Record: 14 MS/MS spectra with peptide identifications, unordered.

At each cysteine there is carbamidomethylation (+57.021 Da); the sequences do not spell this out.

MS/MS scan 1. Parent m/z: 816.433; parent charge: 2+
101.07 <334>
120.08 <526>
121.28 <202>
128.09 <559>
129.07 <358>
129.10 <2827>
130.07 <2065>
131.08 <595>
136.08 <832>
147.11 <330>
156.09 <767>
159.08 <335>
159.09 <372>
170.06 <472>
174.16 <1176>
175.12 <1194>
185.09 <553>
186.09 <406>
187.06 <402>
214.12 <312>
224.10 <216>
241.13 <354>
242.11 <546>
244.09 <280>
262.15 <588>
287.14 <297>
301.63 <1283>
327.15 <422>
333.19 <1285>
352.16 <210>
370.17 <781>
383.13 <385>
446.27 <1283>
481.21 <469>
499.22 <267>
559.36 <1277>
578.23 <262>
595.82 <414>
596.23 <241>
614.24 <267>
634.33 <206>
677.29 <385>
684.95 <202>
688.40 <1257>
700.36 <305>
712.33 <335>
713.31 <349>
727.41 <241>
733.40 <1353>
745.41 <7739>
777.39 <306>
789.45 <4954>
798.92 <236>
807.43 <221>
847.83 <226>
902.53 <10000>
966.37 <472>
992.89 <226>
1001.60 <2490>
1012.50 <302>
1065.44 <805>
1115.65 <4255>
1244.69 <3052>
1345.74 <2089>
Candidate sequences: {"GAGTTENVLTEILASR": "99%"}
Matched intensity: 57%; Cleavages seen: 14 of 15
Assigned peaks: 101.07 is a2 | 129.07 is b2 | 131.08 is GT-CO internal | 159.08 is GT internal | 175.12 is y1 | 186.09 is b3 | 214.12 is NV internal | 244.09 is EN internal | 262.15 is y2 | 287.14 is b4 | 333.19 is y3 | 370.17 is b5-H2O | 446.27 is y4 | 499.22 is b6-H2O | 559.36 is y5 | 614.24 is b7-NH3 | 688.40 is y6 | 712.33 is b8-H2O | 713.31 is b8-NH3 | 789.45 is y7 | 807.43 is prec-H2O^2+ | 902.53 is y8 | 1001.60 is y9 | 1115.65 is y10 | 1244.69 is y11 | 1345.74 is y12

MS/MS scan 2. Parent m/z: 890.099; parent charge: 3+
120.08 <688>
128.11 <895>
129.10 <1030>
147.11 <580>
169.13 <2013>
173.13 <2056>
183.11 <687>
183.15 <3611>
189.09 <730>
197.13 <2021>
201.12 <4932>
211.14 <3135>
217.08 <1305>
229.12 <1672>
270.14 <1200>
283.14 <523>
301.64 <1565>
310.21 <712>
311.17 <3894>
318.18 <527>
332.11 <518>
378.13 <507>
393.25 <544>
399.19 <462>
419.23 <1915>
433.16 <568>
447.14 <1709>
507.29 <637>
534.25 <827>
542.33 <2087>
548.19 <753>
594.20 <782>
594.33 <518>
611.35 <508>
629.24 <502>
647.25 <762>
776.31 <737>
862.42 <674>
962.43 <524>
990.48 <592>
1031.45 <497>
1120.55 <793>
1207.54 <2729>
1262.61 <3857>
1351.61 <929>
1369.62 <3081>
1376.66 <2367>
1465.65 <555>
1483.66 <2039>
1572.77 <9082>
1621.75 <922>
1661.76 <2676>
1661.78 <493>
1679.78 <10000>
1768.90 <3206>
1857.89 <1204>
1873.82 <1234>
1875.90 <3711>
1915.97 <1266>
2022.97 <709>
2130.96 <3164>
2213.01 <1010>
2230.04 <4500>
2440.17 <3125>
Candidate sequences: {"VEPIVSAVHQQCLGCQTNLDTGNK": "90%"}
Matched intensity: 26%; Cleavages seen: 11 of 23
Assigned peaks: 129.10 is y1-H2O | 147.11 is y1 | 201.12 is a2 | 229.12 is b2 | 310.21 is PIV internal | 318.18 is y3 | 419.23 is y4 | 534.25 is y5 | 862.42 is y8 | 990.48 is y9 | 1207.54 is y11 | 1661.78 is b15-NH3 | 1873.82 is y16 | 2130.96 is y19 | 2213.01 is y20-NH3 | 2230.04 is y20 | 2440.17 is y22

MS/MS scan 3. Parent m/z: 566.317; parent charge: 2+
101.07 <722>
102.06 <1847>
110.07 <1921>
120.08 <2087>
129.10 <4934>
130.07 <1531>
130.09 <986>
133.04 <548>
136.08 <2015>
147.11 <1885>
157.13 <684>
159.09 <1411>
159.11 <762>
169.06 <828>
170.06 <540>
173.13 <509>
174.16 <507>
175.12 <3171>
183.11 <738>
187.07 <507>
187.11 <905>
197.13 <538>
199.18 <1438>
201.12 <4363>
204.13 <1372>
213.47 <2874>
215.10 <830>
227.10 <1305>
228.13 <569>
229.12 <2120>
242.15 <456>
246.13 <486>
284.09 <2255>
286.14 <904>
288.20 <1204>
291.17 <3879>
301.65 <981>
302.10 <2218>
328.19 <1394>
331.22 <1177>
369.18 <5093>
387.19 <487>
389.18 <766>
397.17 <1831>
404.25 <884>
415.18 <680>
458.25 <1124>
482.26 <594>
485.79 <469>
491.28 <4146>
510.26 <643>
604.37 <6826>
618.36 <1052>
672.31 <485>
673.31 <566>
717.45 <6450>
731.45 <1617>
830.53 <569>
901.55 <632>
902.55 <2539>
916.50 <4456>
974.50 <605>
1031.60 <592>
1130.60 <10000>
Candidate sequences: {"EGDIIISISGK": "99%"}
Matched intensity: 40%; Cleavages seen: 9 of 10
Assigned peaks: 102.06 is a1 | 129.10 is y1-H2O | 130.09 is y1-NH3 | 147.11 is y1 | 169.06 is b2-H2O | 187.07 is b2 | 187.11 is y2-NH3 | 204.13 is y2 | 284.09 is b3-H2O | 286.14 is GDI internal | 291.17 is y3 | 302.10 is b3 | 387.19 is a4 | 397.17 is b4-H2O | 404.25 is y4 | 415.18 is b4 | 491.28 is y5 | 510.26 is b5-H2O | 604.37 is y6 | 717.45 is y7 | 830.53 is y8

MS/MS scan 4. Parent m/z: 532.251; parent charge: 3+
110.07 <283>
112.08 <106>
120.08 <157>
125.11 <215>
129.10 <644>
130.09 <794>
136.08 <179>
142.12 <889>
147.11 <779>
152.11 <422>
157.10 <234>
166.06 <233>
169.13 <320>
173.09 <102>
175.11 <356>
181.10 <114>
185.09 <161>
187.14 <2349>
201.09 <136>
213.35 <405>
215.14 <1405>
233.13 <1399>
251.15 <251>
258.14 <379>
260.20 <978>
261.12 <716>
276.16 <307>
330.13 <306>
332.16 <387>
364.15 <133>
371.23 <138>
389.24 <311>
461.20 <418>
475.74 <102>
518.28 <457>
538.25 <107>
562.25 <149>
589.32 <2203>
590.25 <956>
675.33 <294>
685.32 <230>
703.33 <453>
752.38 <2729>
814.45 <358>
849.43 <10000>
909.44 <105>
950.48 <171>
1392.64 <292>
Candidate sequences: {"TTAEEHQIFFDEK": "90%"}
Matched intensity: 13%; Cleavages seen: 5 of 12
Assigned peaks: 110.07 is immonium H | 120.08 is immonium F | 129.10 is y1-H2O | 130.09 is y1-NH3 | 147.11 is y1 | 175.11 is a2 | 185.09 is b2-H2O | 258.14 is y2-H2O | 276.16 is y2 | 538.25 is y4 | 685.32 is y5 | 909.44 is y7-NH3 | 1392.64 is y11

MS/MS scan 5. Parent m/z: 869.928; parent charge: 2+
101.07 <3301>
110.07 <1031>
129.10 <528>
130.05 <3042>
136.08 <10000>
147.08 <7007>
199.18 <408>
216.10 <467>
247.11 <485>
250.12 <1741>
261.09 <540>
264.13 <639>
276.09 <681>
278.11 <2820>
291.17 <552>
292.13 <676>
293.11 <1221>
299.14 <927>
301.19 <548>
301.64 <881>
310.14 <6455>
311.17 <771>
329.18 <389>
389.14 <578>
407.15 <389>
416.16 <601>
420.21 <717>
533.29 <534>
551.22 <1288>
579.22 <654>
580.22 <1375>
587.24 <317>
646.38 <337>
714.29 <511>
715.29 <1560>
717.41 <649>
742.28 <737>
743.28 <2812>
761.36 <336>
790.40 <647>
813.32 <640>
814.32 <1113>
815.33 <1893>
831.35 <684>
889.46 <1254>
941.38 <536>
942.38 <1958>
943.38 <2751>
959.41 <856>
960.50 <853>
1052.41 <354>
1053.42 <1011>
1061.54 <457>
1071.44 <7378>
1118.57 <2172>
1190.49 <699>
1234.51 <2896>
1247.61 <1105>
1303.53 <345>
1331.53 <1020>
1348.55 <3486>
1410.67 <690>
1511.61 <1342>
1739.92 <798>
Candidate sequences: {"LSQYEGTAGDALIEGSK": "99%"}
Matched intensity: 26%; Cleavages seen: 11 of 16
Assigned peaks: 101.07 is immonium Q | 129.10 is y1-H2O | 136.08 is immonium Y | 291.17 is y3 | 301.19 is a3 | 311.17 is b3-H2O | 329.18 is b3 | 420.21 is y4 | 533.29 is y5 | 646.38 is y6 | 717.41 is y7 | 889.46 is y9 | 960.50 is y10 | 1061.54 is y11 | 1118.57 is y12 | 1247.61 is y13 | 1410.67 is y14

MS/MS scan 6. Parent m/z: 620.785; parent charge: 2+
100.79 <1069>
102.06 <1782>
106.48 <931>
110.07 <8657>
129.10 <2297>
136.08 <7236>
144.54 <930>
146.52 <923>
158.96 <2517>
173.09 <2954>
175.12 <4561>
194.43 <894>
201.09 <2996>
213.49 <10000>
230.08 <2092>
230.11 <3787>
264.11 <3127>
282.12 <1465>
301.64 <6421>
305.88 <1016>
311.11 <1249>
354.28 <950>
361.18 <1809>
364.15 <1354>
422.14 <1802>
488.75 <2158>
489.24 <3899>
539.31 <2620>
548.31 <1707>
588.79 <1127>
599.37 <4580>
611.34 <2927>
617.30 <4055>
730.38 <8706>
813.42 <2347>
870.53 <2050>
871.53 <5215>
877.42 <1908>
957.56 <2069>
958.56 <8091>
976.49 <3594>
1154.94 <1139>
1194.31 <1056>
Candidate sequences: {"AEYM[+15.9949]LQQADR": "99%"}
Matched intensity: 37%; Cleavages seen: 7 of 9
Assigned peaks: 102.06 is immonium E | 136.08 is immonium Y | 173.09 is a2 | 175.12 is y1 | 201.09 is b2 | 361.18 is y3 | 364.15 is b3 | 489.24 is y4 | 588.79 is prec-CH4SO^2+ | 617.30 is y5 | 730.38 is y6 | 813.42 is y7-CH4SO | 877.42 is y7 | 976.49 is y8-CH4SO

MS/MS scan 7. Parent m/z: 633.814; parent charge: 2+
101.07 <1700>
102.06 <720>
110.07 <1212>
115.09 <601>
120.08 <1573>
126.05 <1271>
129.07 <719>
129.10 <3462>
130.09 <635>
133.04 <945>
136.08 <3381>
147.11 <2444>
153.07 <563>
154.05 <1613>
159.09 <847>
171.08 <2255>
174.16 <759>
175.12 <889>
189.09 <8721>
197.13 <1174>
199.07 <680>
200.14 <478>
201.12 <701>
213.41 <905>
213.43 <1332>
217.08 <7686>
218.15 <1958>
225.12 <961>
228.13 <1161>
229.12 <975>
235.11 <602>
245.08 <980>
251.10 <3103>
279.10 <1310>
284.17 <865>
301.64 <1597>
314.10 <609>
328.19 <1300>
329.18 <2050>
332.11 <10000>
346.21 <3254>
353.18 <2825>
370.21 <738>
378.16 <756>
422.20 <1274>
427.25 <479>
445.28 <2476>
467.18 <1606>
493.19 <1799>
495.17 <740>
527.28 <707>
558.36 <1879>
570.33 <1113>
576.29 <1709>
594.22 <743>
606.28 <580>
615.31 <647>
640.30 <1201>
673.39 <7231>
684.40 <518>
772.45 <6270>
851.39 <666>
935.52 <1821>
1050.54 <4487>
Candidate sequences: {"SEDYVDIVQAK": "99%"}
Matched intensity: 72%; Cleavages seen: 9 of 10
Assigned peaks: 101.07 is immonium Q | 102.06 is immonium E | 129.10 is y1-H2O | 130.09 is y1-NH3 | 136.08 is immonium Y | 147.11 is y1 | 189.09 is a2 | 199.07 is b2-H2O | 200.14 is y2-H2O | 201.12 is y2-NH3 | 217.08 is b2 | 218.15 is y2 | 228.13 is VQ internal | 229.12 is DI internal | 245.08 is ED internal | 251.10 is DY-CO internal | 279.10 is DY internal | 314.10 is b3-H2O | 328.19 is VDI internal | 329.18 is y3-NH3 | 332.11 is b3 | 346.21 is y3 | 378.16 is DYV internal | 427.25 is VDIV internal | 445.28 is y4 | 467.18 is a4 | 493.19 is DYVD internal | 495.17 is b4 | 558.36 is y5 | 673.39 is y6 | 772.45 is y7 | 935.52 is y8 | 1050.54 is y9

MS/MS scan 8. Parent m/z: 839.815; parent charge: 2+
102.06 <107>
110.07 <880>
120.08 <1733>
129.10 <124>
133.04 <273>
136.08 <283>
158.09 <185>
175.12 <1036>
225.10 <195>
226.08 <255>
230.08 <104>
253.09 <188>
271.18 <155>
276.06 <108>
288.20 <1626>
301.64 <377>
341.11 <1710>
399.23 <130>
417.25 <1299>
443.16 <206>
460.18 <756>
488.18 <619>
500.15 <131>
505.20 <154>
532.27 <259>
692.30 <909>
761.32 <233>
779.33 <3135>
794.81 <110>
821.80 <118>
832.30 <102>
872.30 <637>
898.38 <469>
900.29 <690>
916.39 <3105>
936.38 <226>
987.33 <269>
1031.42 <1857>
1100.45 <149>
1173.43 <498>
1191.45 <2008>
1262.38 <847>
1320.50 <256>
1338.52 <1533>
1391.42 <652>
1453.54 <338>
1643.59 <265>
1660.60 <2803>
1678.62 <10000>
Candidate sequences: {"[-17.0265]-QNDFCDHSCDELR": "99%"}
Matched intensity: 89%; Cleavages seen: 11 of 12
Assigned peaks: 102.06 is immonium E | 110.07 is immonium H | 120.08 is immonium F | 133.04 is immonium C(cam) | 158.09 is y1-NH3 | 175.12 is y1 | 225.10 is HS internal | 226.08 is b2 | 253.09 is DH internal | 271.18 is y2-NH3 | 276.06 is CD internal | 288.20 is y2 | 341.11 is b3 | 399.23 is y3-H2O | 417.25 is y3 | 460.18 is a4 | 488.18 is b4 | 500.15 is CDHS internal | 532.27 is y4 | 692.30 is y5 | 761.32 is y6-H2O | 779.33 is y6 | 872.30 is a7 | 898.38 is y7-H2O | 900.29 is b7 | 916.39 is y7 | 987.33 is b8 | 1031.42 is y8 | 1173.43 is y9-H2O | 1191.45 is y9 | 1262.38 is b10 | 1320.50 is y10-H2O | 1338.52 is y10 | 1391.42 is b11 | 1453.54 is y11 | 1678.62 is prec

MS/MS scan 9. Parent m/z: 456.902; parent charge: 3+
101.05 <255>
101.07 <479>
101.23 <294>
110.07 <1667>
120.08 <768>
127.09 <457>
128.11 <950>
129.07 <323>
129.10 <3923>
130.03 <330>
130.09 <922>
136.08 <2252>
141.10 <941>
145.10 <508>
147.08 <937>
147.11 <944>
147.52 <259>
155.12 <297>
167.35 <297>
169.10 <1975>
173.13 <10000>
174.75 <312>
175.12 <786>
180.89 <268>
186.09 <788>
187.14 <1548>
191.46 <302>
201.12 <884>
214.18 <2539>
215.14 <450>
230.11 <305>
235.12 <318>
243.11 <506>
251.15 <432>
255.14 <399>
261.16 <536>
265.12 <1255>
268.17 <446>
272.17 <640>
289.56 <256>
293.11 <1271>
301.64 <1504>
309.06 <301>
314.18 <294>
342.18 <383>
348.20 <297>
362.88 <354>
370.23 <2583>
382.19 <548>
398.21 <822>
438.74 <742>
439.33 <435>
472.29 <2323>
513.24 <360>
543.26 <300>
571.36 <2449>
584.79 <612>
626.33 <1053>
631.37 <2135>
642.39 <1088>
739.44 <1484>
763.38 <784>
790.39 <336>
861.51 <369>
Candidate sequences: {"SIYELHLDHNK": "99%"}
Matched intensity: 41%; Cleavages seen: 8 of 10
Assigned peaks: 110.07 is immonium H | 129.10 is y1-H2O | 130.09 is y1-NH3 | 136.08 is immonium Y | 147.11 is y1 | 173.13 is a2 | 201.12 is b2 | 261.16 is y2 | 382.19 is y6^2+ | 398.21 is y3 | 438.74 is y7^2+ | 513.24 is y4 | 543.26 is YELH internal | 584.79 is y9^2+ | 626.33 is y5 | 763.38 is y6

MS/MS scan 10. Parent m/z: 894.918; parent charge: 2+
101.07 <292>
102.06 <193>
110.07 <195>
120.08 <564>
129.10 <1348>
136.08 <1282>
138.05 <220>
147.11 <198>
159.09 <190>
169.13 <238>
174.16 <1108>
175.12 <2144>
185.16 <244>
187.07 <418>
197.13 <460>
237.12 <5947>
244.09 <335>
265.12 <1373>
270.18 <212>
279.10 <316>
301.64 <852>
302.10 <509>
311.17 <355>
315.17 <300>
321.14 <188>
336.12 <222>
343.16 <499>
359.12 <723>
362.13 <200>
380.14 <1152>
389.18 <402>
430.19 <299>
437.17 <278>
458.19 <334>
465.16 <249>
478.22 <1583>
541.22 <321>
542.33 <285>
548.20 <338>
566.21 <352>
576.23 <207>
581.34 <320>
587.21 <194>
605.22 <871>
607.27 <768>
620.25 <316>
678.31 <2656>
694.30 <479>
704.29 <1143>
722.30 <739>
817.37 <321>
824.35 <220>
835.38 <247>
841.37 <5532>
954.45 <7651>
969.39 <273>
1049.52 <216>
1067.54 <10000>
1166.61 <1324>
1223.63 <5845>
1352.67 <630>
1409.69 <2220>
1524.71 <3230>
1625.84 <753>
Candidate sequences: {"TYDGEGVILYAESTDR": "99%"}
Matched intensity: 86%; Cleavages seen: 12 of 15
Assigned peaks: 102.06 is immonium E | 136.08 is immonium Y | 175.12 is y1 | 187.07 is GE internal | 237.12 is a2 | 244.09 is GEG internal | 265.12 is b2 | 270.18 is GVI internal | 279.10 is YD internal | 302.10 is DGE internal | 336.12 is YDG internal | 343.16 is GEGV internal | 359.12 is DGEG internal | 362.13 is b3-H2O | 380.14 is b3 | 437.17 is b4 | 465.16 is YDGE internal | 478.22 is y4 | 548.20 is b5-H2O | 566.21 is b5 | 605.22 is b6-H2O | 607.27 is y5 | 678.31 is y6 | 694.30 is a7 | 704.29 is b7-H2O | 722.30 is b7 | 817.37 is b8-H2O | 824.35 is y7-NH3 | 835.38 is b8 | 841.37 is y7 | 954.45 is y8 | 1049.52 is y9-H2O | 1067.54 is y9 | 1166.61 is y10 | 1223.63 is y11 | 1352.67 is y12 | 1409.69 is y13 | 1524.71 is y14

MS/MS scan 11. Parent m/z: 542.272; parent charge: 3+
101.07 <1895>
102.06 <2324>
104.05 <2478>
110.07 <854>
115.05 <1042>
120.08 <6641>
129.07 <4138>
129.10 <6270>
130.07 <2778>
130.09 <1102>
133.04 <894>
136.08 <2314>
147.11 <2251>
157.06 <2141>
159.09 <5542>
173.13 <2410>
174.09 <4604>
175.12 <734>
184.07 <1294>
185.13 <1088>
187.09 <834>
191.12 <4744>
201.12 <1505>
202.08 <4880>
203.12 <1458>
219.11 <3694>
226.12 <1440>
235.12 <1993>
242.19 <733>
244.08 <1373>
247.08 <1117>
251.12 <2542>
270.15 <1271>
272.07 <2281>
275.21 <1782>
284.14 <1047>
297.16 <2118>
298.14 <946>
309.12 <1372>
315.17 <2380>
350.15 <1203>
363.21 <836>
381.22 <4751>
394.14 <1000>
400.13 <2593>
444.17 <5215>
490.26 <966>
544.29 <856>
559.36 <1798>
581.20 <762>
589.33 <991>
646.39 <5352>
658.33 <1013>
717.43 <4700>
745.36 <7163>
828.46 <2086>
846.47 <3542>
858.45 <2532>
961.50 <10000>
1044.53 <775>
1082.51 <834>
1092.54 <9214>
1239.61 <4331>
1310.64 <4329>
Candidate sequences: {"NSIAFMDEASGNLKK": "99%"}
Matched intensity: 60%; Cleavages seen: 11 of 14
Assigned peaks: 102.06 is immonium E | 104.05 is immonium M | 120.08 is immonium F | 129.10 is y1-H2O | 130.09 is y1-NH3 | 147.11 is y1 | 173.13 is SI-CO internal | 174.09 is a2 | 184.07 is b2-H2O | 185.13 is IA internal | 191.12 is AF-CO internal | 201.12 is SI internal | 202.08 is b2 | 219.11 is AF internal | 242.19 is LK internal | 247.08 is MD internal | 275.21 is y2 | 297.16 is b3-H2O | 298.14 is b3-NH3 | 315.17 is b3 | 394.14 is FMD internal | 559.36 is y5 | 646.39 is y6 | 717.43 is y7 | 828.46 is y8-H2O | 846.47 is y8 | 961.50 is y9 | 1092.54 is y10 | 1239.61 is y11 | 1310.64 is y12

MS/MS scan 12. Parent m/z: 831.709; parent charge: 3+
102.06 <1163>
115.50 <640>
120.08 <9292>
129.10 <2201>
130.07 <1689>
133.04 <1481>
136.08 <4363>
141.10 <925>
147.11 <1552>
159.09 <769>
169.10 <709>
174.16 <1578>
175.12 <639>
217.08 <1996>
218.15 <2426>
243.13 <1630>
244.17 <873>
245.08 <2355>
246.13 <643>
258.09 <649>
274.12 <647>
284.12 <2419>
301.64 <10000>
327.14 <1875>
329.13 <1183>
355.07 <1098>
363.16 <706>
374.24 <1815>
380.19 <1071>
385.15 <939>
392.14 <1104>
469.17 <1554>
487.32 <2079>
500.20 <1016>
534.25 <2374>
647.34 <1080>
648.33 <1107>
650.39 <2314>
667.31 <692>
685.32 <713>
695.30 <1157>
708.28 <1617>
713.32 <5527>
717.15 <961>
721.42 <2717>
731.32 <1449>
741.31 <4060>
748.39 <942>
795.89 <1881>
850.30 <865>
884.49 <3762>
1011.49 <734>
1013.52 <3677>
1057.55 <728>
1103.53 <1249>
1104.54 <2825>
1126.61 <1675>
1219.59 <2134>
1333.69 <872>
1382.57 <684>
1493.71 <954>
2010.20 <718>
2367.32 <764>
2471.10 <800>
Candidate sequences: {"DEFTNTCPADSEIEYAYLGVAK": "99%"}
Matched intensity: 47%; Cleavages seen: 12 of 21
Assigned peaks: 102.06 is immonium E | 120.08 is immonium F | 129.10 is y1-H2O | 133.04 is immonium C(cam) | 136.08 is immonium Y | 147.11 is y1 | 217.08 is a2 | 218.15 is y2 | 244.17 is y5^2+ | 245.08 is b2 | 284.12 is PAD internal | 329.13 is CPA internal | 363.16 is FTN internal | 374.24 is y4 | 392.14 is b3 | 487.32 is y5 | 500.20 is PADSE internal | 650.39 is y6 | 708.28 is b6 | 721.42 is y7 | 850.30 is b7-H2O | 884.49 is y8 | 1013.52 is y9 | 1126.61 is y10

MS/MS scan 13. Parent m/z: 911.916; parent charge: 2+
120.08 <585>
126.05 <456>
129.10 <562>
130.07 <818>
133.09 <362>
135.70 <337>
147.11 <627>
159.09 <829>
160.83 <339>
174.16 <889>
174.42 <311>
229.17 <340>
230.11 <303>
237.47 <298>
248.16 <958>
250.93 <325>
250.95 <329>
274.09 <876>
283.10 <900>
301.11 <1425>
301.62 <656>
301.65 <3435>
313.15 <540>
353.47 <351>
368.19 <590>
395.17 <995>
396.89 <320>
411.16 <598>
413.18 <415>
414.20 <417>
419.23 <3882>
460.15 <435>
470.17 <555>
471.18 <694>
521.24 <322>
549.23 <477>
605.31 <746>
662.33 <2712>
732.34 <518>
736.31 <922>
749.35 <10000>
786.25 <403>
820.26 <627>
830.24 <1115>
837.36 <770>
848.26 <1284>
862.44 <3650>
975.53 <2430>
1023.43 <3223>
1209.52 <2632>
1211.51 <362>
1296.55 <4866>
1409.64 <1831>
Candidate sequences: {"EGNLLSWWTSESEER": "99%"}
Matched intensity: 28%; Cleavages seen: 7 of 14
Assigned peaks: 159.09 is immonium W | 283.10 is b3-H2O | 301.11 is b3 | 414.20 is b4 | 736.31 is y6 | 837.36 is y7 | 1023.43 is y8 | 1209.52 is y9 | 1296.55 is y10 | 1409.64 is y11

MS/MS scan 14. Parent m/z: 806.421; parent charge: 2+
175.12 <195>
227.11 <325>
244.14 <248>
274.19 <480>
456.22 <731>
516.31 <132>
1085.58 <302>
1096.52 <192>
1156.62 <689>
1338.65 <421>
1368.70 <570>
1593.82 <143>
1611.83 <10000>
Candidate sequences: {"SRPDAPETIELEVR": "90%"}
Matched intensity: 99%; Cleavages seen: 6 of 13
Assigned peaks: 175.12 is y1 | 227.11 is b2-NH3 | 244.14 is b2 | 274.19 is y2 | 456.22 is b4 | 516.31 is y4 | 1085.58 is y9 | 1096.52 is b10 | 1156.62 is y10 | 1338.65 is b12 | 1368.70 is y12 | 1611.83 is prec

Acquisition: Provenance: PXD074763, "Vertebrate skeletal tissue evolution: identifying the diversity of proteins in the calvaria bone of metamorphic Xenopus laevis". Species: Xenopus laevis. The proteins underwent trypsin digestion. Acquired on Q Exactive HF-X. Multiply charged fragments may be listed at their singly charged m/z, since the data were charge-deconvoluted.